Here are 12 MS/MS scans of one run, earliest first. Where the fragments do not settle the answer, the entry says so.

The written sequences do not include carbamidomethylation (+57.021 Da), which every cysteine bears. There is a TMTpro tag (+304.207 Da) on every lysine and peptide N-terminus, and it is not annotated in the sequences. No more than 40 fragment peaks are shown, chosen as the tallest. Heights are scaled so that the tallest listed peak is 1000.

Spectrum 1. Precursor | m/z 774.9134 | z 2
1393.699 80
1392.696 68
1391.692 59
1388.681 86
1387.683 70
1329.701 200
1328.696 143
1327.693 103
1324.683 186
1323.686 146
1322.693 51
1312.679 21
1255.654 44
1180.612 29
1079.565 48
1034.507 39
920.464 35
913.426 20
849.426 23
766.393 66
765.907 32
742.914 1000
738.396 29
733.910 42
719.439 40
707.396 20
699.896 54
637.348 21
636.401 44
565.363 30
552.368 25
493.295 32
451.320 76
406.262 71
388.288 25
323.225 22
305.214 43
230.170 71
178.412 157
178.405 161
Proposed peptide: TSGSEM[Oxidation]ANK
Match confidence: fairly high, 90%
Modifications: oxidation on M6; Matched intensity: 47%; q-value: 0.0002; Residues the ladder does not order: G3-S4
Annotation: y1 451.320, y2 565.363, y3 636.401, b1 406.262, b2 493.295, b4 637.348, b5 766.393, b6 913.426, y4-CH4SO 719.439, y8-CH4SO 1079.565, b6-CH4SO 849.426, b7-CH4SO 920.464, b8-CH4SO 1034.507, a5 738.396, p-CH4SO++ 742.914, p-H2O++ 765.907, intact tag 305.214

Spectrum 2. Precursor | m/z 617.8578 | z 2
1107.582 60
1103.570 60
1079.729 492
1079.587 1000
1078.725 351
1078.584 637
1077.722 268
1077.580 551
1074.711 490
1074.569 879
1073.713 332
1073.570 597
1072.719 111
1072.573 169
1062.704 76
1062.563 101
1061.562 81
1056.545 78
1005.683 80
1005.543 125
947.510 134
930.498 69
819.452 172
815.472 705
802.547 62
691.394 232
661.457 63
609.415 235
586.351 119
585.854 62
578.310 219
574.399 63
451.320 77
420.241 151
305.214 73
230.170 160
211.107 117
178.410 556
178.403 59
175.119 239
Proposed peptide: DSALQQLR
Match confidence: high, 99%
Modifications: only the fixed ones; Matched intensity: 19%; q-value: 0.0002; Residues the ladder does not order: S2-A3
Annotation: y1 175.119, y7 815.472, b1 420.241, b3 578.310, b4 691.394, b5 819.452, b6 947.510, intact tag 305.214

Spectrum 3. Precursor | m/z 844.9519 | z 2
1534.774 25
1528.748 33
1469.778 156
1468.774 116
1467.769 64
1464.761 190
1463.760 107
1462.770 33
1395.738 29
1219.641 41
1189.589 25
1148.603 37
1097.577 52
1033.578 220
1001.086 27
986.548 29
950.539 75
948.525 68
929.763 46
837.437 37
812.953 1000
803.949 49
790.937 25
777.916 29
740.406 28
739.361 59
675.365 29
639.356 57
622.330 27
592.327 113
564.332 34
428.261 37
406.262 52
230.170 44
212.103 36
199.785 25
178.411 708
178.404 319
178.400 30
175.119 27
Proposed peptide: TADM[Oxidation]PLTPNPVGR
Match confidence: fairly high, 90%
Modifications: oxidation on M4; Matched intensity: 46%; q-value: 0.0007; Residues the ladder does not order: A2-D3, P5-L6, P8-N9, P10-G12
Annotation: y1 175.119, y4 428.261, y6 639.356, y7 740.406, y9 950.539, y10 1097.577, b1 406.262, b3 592.327, b4 739.361, y6-NH3 622.330, y10-CH4SO 1033.578, y11-CH4SO 1148.603, y12-CH4SO 1219.641, b4-CH4SO 675.365, b7-CH4SO 986.548, a3 564.332, p-CH4SO++ 812.953

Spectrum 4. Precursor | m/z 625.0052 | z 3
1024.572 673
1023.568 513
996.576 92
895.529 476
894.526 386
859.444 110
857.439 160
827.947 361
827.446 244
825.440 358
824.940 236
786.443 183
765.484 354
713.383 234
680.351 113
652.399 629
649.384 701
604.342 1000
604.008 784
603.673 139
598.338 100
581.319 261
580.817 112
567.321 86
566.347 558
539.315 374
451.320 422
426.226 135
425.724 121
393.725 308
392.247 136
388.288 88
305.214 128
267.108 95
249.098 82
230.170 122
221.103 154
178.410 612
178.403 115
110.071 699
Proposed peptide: SFILEEHM[Oxidation]DK
Match confidence: high, 99%
Modifications: oxidation on M8; Matched intensity: 48%; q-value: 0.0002; Residues the ladder does not order: none
Annotation: y1 451.320, y2 566.347, y3 713.383, y4++ 425.724, b1 392.247, b2 539.315, b3 652.399, b4 765.484, b5 894.526, b6 1023.568, b7++ 580.817, y3-CH4SO 649.384, y4-CH4SO 786.443, y4-CH4SO++ 393.725, p-CH4SO+++ 603.673, imm. H 110.071, intact tag 305.214

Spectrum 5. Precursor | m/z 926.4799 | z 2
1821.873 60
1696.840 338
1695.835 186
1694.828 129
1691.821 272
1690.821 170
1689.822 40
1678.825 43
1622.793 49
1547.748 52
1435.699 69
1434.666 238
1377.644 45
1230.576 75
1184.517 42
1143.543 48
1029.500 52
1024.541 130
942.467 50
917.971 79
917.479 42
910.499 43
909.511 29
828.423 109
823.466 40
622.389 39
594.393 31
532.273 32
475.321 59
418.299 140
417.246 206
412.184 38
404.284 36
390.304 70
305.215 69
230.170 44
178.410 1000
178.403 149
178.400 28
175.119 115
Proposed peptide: LGFSNSNPAQDLER
Match confidence: high, 99%
Modifications: only the fixed ones; Matched intensity: 39%; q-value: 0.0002; Residues the ladder does not order: P8-Q10, L12-E13
Annotation: y1 175.119, y3 417.246, y4 532.273, y7 828.423, y8 942.467, y9 1029.500, y10 1143.543, y11 1230.576, y12 1377.644, y13 1434.666, b1 418.299, b2 475.321, b3 622.389, b5 823.466, b6 910.499, b7 1024.541, a1 390.304, a3 594.393, p-H2O++ 917.479, p-NH3++ 917.971, internal PAQD 412.184, intact tag 305.215

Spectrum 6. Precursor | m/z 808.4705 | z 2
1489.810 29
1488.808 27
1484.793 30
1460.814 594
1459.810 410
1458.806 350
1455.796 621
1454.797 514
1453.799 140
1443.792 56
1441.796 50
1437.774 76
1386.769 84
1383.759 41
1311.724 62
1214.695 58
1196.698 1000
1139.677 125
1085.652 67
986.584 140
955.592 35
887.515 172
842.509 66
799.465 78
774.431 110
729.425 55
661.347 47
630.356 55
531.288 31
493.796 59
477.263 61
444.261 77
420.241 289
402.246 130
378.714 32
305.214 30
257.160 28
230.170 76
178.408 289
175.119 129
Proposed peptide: DGPSLLVVEQVR
Match confidence: high, 99%
Modifications: only the fixed ones; Matched intensity: 43%; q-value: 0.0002; Residues the ladder does not order: P3-S4, Q10-V11
Annotation: y1 175.119, y3 402.246, y4 531.288, y5 630.356, y6 729.425, y7 842.509, y8 955.592, y10 1139.677, y11 1196.698, b1 420.241, b2 477.263, b4 661.347, b5 774.431, b6 887.515, b7 986.584, b8 1085.652, b9 1214.695, y2-NH3 257.160, p-H2O++ 799.465, intact tag 305.214

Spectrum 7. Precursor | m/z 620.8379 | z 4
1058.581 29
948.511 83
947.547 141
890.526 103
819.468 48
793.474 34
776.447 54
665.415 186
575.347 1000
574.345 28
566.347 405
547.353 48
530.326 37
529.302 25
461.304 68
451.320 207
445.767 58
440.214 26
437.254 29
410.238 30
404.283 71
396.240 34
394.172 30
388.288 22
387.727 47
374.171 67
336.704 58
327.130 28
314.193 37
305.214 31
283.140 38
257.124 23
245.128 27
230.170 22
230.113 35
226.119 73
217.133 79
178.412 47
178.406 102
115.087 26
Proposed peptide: VGNPFELDTQQGPQVDK
Match confidence: high, 99%
Modifications: only the fixed ones; Matched intensity: 85%; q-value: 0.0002; Residues the ladder does not order: P4-F5, L7-Q11
Annotation: y1 451.320, y2 566.347, y3 665.415, y4 793.474, y5 890.526, y5++ 445.767, y6 947.547, b1 404.283, b2 461.304, b3 575.347, b5 819.468, b6 948.511, y4-NH3 776.447, y5-NH3++ 437.254, y7-NH3 1058.581, y7-H2O++ 529.302, a3 547.353, internal PF-CO 217.133, internal PQ 226.119, internal TQ 230.113, internal PF 245.128, internal QQ 257.124, internal QGP 283.140, internal PFE 374.171, internal PQVD 440.214, intact tag 305.214

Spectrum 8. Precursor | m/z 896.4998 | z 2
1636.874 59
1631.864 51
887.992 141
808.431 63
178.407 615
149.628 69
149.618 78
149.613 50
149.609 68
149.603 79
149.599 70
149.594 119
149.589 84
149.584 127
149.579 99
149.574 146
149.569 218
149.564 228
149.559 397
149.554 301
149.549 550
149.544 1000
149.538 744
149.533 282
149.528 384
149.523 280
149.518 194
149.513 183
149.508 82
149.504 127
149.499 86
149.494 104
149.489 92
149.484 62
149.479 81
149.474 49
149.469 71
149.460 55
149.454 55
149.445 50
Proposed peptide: TVGEIMWGYK
Match confidence: low, 60%
Annotation: p-NH3++ 887.992

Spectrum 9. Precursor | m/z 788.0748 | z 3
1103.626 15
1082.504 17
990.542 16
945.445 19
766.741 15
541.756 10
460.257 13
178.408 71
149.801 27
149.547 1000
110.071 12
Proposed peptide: TIEAAEALLHM[Oxidation]ESPTCLR
Match confidence: low, 60%
Annotation: b7 990.542, b8 1103.626, y8-CH4SO 945.445, y9-CH4SO 1082.504, p-CH4SO+++ 766.741, imm. H 110.071

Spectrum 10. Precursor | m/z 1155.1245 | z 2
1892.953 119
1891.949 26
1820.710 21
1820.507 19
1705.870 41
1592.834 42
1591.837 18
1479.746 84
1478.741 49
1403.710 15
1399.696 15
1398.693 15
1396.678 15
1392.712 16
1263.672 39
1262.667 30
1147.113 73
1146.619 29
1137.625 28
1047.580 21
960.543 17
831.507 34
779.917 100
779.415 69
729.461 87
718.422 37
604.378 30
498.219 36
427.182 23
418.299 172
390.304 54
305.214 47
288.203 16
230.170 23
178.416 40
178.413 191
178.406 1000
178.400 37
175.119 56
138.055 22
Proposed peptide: IWNLSENSTSGSTQLVLR
Match confidence: high, 99%
Modifications: only the fixed ones; Matched intensity: 34%; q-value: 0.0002; Residues the ladder does not order: S5-E6, N7-T9, S10-S12, T13-V16
Annotation: y1 175.119, y2 288.203, y6 729.461, y9 960.543, y12 1262.667, y14 1478.741, y15 1591.837, y16 1705.870, y17 1891.949, b1 418.299, b2 604.378, b3 718.422, b4 831.507, b6 1047.580, a1 390.304, p-NH3++ 1146.619, intact tag 305.214, p-NH3++ M+1 1147.113, y12 M+1 1263.672, y14 M+1 1479.746

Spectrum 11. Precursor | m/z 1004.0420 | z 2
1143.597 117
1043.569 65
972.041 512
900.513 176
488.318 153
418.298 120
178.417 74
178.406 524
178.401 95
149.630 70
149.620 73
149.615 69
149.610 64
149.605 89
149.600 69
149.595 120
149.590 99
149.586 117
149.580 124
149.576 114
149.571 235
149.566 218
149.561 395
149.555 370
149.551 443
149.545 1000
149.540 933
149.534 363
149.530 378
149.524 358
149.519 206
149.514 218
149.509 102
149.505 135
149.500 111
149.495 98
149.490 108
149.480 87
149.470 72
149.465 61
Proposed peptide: LLM[Oxidation]ADQDSPLDLTVR
Match confidence: fairly high, 90%
Modifications: oxidation on M3; Matched intensity: 13%; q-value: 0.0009; Residues the ladder does not order: L2-D5, Q6-D7, S8-D11, L12-R15
Annotation: y4 488.318, y8 900.513, y10 1143.597, b1 418.298, b7-CH4SO 1043.569, p-CH4SO++ 972.041

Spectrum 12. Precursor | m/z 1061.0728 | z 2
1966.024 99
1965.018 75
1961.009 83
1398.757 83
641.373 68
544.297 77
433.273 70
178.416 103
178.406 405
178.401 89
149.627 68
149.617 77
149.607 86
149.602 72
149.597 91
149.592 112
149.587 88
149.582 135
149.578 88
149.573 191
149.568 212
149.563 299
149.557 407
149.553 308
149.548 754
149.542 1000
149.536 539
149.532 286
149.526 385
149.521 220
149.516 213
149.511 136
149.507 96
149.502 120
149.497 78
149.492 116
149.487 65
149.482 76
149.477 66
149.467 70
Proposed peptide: QQYWTEVLQPLQQR
Match confidence: low, 60%
Annotation: y5 641.373, b1 433.273, b2-NH3 544.297

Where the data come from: The biological material was derived from Homo sapiens. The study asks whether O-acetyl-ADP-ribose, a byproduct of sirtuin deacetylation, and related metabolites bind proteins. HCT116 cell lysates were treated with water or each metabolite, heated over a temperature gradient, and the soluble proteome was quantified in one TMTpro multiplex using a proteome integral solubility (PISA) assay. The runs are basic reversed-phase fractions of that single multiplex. Experimental condition: strain: HCT116; material: cell lysate; extract: soluble fraction after 48-58 °C heat gradient; multiplexed treatments: water control, O-acetyl-ADP-ribose, ADP-ribose, nicotinamide, NAD, AMP (1 mM each). Proteolysis: trypsin. The instrument in this experiment was Orbitrap Fusion Lumos; ions were fragmented by HCD.